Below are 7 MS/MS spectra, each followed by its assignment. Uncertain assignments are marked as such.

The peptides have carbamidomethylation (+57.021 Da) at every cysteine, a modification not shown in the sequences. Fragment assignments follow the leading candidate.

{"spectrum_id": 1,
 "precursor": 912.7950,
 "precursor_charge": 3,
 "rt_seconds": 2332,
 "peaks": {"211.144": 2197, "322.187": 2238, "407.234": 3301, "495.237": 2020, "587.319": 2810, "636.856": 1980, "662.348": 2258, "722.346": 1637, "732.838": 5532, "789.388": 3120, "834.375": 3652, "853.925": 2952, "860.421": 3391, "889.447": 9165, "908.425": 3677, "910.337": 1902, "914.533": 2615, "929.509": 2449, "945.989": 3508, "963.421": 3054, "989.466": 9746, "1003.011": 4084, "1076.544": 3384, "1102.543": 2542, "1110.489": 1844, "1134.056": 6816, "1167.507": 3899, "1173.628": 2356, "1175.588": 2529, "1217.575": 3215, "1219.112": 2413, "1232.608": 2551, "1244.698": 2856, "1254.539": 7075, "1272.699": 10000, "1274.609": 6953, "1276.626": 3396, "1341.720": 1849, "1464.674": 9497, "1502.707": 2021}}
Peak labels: 322.187 y2+; 722.346 y6+; 908.425 y7+; 1175.588 y10+; 1232.608 y11+; 1341.720 b13+
Interpretation: YAAVLRPDGEVAVYGPAVWSTPDFR
Confidence: 90%
Lower-ranked matches: none
Backbone bonds with an ion: 6 of 24 | Residues the ladder does not order: Y1-V13, P16-V18, S20-D23, F24-R25

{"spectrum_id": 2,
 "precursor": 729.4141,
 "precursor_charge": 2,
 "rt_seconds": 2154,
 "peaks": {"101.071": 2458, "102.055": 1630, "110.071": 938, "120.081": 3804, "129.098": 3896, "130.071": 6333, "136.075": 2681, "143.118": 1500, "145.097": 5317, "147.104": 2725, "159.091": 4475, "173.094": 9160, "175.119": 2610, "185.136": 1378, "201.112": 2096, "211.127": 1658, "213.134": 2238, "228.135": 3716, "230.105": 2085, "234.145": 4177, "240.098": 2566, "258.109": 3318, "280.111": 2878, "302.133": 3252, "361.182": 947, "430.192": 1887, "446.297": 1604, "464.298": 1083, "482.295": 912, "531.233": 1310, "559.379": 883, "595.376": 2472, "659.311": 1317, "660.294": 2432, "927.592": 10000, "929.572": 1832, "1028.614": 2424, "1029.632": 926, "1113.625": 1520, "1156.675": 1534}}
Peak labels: 101.071 Q immonium; 102.055 E immonium; 145.097 a2+; 173.094 b2+; 234.145 y2+; 302.133 b3+; 430.192 b4+; 446.297 y4+; 464.298 y9++; 482.295 internal PLSAL; 531.233 b5+; 559.379 y5+; 595.376 internal PLSALL; 927.592 y9+; 1156.675 y11+
Interpretation: TAEQTPLSALLVSK
Confidence: 99%
Lower-ranked matches: none
Backbone bonds with an ion: 7 of 13 | Residues the ladder does not order: T1-A2, P6-A9, L11-V12, S13-K14

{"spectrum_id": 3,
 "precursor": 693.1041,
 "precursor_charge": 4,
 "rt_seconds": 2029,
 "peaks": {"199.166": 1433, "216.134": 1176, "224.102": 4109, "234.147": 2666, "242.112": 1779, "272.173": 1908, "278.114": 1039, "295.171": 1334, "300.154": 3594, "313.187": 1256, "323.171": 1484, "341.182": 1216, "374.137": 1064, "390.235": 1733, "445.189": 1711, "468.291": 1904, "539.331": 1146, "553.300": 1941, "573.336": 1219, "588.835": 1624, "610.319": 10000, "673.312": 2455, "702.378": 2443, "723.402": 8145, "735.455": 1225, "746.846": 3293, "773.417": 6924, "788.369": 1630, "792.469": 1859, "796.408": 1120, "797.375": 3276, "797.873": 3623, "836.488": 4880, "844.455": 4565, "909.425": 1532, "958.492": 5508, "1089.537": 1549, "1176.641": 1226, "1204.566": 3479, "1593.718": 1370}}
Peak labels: 216.134 y2-H2O+; 224.102 internal PGS-H2O; 234.147 y2+; 242.112 internal PGS; 278.114 internal GYG; 313.187 internal SKP; 341.182 internal PGSV; 390.235 y4+; 553.300 y5+; 588.835 y12++; 610.319 y6+; 673.312 b12++; 723.402 y7+; 746.846 b13++; 788.369 b14-H2O++; 797.375 b14++; 797.873 b14++ iso1; 836.488 y8+; 909.425 b17-NH3++; 1593.718 b14+
Interpretation: MSKPINHSYTDAFTPGSVIIGYGVSK
Confidence: 90%
Lower-ranked matches: none
Backbone bonds with an ion: 9 of 25 | Residues the ladder does not order: M1-A12, P15-V18, G23-V24, S25-K26

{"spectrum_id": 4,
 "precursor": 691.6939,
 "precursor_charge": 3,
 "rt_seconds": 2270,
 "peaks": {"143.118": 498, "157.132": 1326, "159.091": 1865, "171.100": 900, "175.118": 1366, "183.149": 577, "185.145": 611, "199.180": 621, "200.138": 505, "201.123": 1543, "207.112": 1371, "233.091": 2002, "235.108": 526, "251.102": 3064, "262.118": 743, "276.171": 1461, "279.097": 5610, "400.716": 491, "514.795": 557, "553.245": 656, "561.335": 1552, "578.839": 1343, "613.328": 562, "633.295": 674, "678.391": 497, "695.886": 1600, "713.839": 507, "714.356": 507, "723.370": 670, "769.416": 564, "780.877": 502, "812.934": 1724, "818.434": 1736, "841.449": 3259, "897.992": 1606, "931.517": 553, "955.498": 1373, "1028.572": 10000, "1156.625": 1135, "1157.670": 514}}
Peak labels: 175.118 y1+; 201.123 internal SI; 207.112 internal SF-CO; 235.108 internal SF; 251.102 a2+; 276.171 internal FK; 279.097 b2+; 400.716 y7-H2O++; 514.795 y9++; 561.335 y5+; 578.839 y10++; 695.886 y12++; 769.416 y13++; 812.934 y14++; 818.434 y7+; 841.449 y15++; 897.992 y16++; 931.517 y8+; 955.498 y17++; 1028.572 y9+
Interpretation: YDLGSFSFKPIQESIVSR
Confidence: 99%
Lower-ranked matches: none
Backbone bonds with an ion: 12 of 17 | Residues the ladder does not order: S7-F8, Q12-E13, S14-S17

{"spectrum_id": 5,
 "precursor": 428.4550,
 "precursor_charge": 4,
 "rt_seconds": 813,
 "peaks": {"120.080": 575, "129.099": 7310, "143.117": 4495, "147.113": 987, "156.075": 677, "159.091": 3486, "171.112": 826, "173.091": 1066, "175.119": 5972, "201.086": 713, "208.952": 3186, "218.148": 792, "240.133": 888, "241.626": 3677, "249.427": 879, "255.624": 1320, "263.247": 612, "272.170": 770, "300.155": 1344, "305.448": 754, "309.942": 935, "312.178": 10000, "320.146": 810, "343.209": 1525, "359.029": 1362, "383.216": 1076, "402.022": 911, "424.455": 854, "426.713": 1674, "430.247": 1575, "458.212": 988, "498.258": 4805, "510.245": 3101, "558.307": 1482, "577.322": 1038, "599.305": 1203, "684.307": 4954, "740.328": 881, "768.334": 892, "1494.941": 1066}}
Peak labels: 159.091 W immonium; 175.119 y1+; 255.624 b4++; 300.155 y4++; 312.178 y2+; 320.146 b5++; 498.258 y3+; 510.245 b4+; 599.305 y4+; 740.328 a6+; 768.334 b6+
Interpretation: SREHEEKTDTWHR
Confidence: 99%
Lower-ranked matches: none
Backbone bonds with an ion: 7 of 12 | Residues the ladder does not order: S1-H4, K7-D9

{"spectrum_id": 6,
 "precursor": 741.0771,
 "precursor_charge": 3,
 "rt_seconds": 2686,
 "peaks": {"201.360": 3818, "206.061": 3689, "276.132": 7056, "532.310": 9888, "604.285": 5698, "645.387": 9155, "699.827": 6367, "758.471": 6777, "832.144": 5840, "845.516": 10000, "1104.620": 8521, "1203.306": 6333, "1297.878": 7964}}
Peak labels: 276.132 internal GFA; 532.310 y6+; 645.387 y7+; 758.471 y8+; 845.516 y9+; 1104.620 y12+
Interpretation: ADVSTIALGFAASTASIILGGGTK
Confidence: 60%
Lower-ranked matches: none

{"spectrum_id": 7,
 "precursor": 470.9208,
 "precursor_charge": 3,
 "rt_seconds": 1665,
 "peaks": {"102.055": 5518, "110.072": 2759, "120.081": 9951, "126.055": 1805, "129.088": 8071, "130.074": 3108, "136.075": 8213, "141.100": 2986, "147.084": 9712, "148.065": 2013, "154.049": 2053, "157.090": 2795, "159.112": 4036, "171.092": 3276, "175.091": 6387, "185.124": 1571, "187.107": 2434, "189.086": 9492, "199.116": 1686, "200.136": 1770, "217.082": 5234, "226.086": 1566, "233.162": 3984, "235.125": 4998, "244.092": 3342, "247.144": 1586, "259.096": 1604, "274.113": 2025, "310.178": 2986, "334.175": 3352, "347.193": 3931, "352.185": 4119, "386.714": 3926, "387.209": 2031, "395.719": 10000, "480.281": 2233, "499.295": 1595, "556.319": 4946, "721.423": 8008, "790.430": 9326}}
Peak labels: 110.072 H immonium; 120.081 F immonium; 244.092 b3-H2O+; 334.175 internal SVF; 347.193 y7++; 387.209 y8-NH3++; 395.719 y8++; 499.295 y5+; 556.319 y6+; 790.430 y8+
Interpretation: SSSVFIPHGPGAVR
Confidence: 90%
Lower-ranked matches: none
Backbone bonds with an ion: 4 of 13 | Residues the ladder does not order: S1-I6, P10-R14

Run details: Sample source (organism): Musa AAB Group. Sample details: material: fruit pulp; extract: phenol extraction, ammonium acetate precipitation, tryptic digest. Protein cleavage by trypsin. What were the spectra measured on? Q Exactive.